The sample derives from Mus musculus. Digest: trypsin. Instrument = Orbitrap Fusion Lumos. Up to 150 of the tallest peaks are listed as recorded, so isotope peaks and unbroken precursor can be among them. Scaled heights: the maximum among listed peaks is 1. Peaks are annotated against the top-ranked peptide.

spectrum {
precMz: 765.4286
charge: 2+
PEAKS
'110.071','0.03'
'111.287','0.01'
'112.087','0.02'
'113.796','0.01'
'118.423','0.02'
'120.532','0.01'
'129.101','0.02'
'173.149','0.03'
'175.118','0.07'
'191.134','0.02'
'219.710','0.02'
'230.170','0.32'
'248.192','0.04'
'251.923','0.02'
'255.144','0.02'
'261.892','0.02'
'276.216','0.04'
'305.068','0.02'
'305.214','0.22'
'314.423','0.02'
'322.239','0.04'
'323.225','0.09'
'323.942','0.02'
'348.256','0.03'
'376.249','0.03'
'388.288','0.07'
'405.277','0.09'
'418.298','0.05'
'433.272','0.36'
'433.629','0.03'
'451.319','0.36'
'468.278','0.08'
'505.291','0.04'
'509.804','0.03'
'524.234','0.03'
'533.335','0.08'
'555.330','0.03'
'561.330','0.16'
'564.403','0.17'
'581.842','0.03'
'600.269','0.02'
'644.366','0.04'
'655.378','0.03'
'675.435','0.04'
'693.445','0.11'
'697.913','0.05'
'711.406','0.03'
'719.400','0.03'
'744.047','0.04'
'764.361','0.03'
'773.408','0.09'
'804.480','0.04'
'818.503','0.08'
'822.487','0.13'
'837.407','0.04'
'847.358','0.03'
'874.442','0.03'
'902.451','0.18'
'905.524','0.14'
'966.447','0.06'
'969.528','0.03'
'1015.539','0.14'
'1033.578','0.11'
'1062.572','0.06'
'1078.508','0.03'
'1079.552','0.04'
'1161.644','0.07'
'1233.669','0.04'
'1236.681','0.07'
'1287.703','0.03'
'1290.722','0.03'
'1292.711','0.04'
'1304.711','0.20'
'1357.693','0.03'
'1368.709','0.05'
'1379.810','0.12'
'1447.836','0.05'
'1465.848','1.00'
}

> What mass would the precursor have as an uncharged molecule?
Computed: 1528.843 Da. Method: (m/z − 1.00728) × 2.

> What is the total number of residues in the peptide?
Residue count: 7.

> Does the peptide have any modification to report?
Yes. Mods: a TMTpro tag on the N-terminus, oxidation on M3 and a TMTpro tag on K7.

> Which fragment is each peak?
y_1 = 451.319, y_2 = 564.403, y_3 = 693.445, y_4 = 822.487, y_5 = 969.528, b_1 = 433.272, b_2 = 561.330, b_4 = 837.407, b_5 = 966.447, y_3-H2O = 675.435, y_4-H2O = 804.480, y_5-CH4SO = 905.524, y_6-CH4SO = 1033.578, b_3-CH4SO = 644.366, b_4-CH4SO = 773.408, b_5-CH4SO = 902.451, b_6-CH4SO = 1015.539, a_1 = 405.277, a_2 = 533.335, cleaved tag = 305.214

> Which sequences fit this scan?
1. [TMTpro]-QQM[Oxidation]EELK[TMTpro], probability 0.99

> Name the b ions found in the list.
b1, b2, b4 and b5.

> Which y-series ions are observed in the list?
y1, y2, y3, y4 and y5.

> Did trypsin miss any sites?
Missed sites: 0.